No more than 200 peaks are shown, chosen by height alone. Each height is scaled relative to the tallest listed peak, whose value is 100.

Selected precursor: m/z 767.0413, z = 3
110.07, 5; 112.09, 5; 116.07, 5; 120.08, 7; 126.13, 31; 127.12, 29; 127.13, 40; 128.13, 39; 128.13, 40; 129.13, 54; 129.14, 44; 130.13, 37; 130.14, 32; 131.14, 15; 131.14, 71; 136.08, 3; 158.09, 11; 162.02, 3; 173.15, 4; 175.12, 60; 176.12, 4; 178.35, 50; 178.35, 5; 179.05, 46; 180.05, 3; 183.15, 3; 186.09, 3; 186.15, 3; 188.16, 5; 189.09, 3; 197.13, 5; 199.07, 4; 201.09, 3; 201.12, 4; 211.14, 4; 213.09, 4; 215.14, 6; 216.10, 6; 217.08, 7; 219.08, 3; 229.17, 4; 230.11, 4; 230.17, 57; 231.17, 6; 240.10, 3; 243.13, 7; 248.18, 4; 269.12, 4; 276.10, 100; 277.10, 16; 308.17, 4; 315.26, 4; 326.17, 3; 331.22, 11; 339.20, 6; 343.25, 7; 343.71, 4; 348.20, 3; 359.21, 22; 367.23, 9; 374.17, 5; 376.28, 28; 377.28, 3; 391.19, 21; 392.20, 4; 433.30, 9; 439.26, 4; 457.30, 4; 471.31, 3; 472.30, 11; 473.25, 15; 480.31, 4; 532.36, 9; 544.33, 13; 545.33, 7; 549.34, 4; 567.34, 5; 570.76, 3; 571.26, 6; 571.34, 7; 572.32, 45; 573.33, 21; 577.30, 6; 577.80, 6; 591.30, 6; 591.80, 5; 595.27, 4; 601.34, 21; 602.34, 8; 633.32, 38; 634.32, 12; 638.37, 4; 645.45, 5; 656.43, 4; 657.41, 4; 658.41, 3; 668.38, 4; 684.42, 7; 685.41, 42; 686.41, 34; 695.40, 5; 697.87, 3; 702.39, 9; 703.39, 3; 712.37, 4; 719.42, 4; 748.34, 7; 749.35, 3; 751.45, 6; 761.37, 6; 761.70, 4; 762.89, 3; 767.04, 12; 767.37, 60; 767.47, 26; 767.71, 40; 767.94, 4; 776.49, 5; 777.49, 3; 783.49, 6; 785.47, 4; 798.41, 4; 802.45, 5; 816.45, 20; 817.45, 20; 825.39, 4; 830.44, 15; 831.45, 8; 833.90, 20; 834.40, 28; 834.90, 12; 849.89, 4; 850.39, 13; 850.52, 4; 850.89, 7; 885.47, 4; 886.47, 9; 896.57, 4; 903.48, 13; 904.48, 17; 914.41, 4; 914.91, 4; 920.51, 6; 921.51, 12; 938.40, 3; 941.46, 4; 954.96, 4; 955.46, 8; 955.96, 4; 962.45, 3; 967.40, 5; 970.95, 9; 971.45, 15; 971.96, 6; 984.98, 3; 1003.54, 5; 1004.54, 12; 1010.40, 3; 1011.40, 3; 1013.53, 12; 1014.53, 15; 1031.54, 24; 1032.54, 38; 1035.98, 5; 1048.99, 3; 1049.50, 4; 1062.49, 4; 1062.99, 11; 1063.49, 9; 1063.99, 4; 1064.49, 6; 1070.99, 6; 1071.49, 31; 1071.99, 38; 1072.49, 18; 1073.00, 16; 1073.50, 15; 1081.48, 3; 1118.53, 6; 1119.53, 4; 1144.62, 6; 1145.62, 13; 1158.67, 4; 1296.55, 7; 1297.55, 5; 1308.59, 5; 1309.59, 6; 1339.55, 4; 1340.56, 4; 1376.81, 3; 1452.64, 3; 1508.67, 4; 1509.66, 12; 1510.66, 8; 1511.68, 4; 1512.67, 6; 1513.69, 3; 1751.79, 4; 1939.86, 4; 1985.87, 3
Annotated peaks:
y1+ 175.12
y3+ 391.19
y5+ 633.32
y6+ 748.34
y9+ 1118.53
y14++ 849.89
y15++ 914.41
y16++ 970.95
b1+ 359.21
b2+ 472.30
b3+ 601.34
b4+ 702.39
b5+ 830.44
y1-NH3+ 158.09
y3-NH3+ 374.17
y11-NH3+ 1339.55
y12-NH3+ 1452.64
y16-NH3++ 962.45
b7-NH3+ 1013.53
a1+ 331.22
a5+ 802.45
precursor-NH3+++ 761.37
precursor+++ 767.04
immonium R-NH3 112.09
cleaved tag 230.17
reporter ion 126.13
reporter ion 127.12
reporter ion 127.13
reporter ion 128.13
reporter ion 128.13
reporter ion 129.13
reporter ion 129.14
reporter ion 130.13
reporter ion 130.14
reporter ion 131.14
reporter ion 131.14
y1+ M+1 176.12
cleaved tag M+1 231.17
y3+ M+1 392.20
b3+ M+1 602.34
y5+ M+1 634.32
b4+ M+1 703.39
y6+ M+1 749.35
precursor-NH3+++ M+1 761.70
b5+ M+1 831.45
y15++ M+1 914.91
y16++ M+1 971.45
y16++ M+2 971.96
y9+ M+1 1119.53
y11-NH3+ M+1 1340.56
Assignment: (tmt)-ELETQISELQEDLESER + a sodium ion in place of a proton (+21.982 Da) (site open)
Confidence in the match: 0.90
From protein: Myosin-9 (Myh9, Q8VDD5); Taxon: Mus musculus

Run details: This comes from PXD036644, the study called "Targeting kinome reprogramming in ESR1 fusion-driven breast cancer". The study's record names Homo sapiens and Mus musculus. Conditions of this sample: material: patient-derived xenograft tumor; clinical group: ER-positive breast cancer; fraction: 04. Peptides were generated by digestion with trypsin. MS2 spectra: HCD, acquired on LTQ Orbitrap.